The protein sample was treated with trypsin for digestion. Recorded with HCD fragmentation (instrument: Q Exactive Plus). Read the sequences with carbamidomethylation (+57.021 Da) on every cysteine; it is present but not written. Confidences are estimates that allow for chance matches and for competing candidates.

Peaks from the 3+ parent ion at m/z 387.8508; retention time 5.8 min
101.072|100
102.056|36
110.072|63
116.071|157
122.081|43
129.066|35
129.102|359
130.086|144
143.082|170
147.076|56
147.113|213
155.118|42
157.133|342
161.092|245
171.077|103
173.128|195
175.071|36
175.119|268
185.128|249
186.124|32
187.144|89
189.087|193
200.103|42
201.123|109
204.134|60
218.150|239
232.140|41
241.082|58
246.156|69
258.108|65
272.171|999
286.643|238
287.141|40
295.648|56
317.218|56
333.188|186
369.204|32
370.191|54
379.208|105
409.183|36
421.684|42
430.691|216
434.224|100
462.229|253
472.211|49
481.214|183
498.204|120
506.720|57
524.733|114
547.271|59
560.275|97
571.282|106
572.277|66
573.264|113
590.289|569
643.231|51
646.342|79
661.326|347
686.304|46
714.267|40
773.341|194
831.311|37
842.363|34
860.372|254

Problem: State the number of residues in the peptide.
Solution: It has 11 residues.

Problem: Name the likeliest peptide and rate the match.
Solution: LSTSSDHSEAK
Certainty: 0.99
Runners-up: none found

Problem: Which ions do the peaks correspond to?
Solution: y1 (147.113), y2 (218.150), y4 (434.224), y5 (571.282), y6 (686.304), y7 (773.341), y8 (860.372), y8^2+ (430.691), y9^2+ (481.214), y10^2+ (524.733), b2 (201.123), y1-18 (129.102), y1-17 (130.086), y8-18 (842.363), y8-18^2+ (421.684), y9-18^2+ (472.211), a2 (173.128), immonium E (102.056), immonium H (110.072)

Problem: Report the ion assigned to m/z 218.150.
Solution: Identity of m/z 218.150: y2 - the last 2 residues (AK), charge 1+.

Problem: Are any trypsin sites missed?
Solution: No site was missed.

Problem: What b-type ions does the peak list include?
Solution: b2.